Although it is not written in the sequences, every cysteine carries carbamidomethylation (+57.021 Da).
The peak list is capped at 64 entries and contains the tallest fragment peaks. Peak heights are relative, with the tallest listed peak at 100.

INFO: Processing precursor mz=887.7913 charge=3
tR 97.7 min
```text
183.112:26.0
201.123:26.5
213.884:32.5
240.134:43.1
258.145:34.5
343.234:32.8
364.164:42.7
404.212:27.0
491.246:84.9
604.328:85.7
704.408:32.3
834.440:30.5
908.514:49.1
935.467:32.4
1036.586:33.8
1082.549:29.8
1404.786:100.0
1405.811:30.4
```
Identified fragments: {"y4": 404.212, "y5": 491.246, "y6": 604.328, "y8": 834.440, "y10": 1082.549, "b10": 908.514, "y2-H2O": 258.145, "LS-H2O internal": 183.112, "LS internal": 201.123}
Putative peptide: AGVGADKPLVLGAADDEFTMVLSGAEK [low, 60%] or none of these [low, 40%]
Precursor neutral mass: 2660.352 Da

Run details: Biological source: Microbacterium sp. Recorded for this sample: strain: HG3. Protease used: trypsin. The mass spectrometer was Q Exactive HF.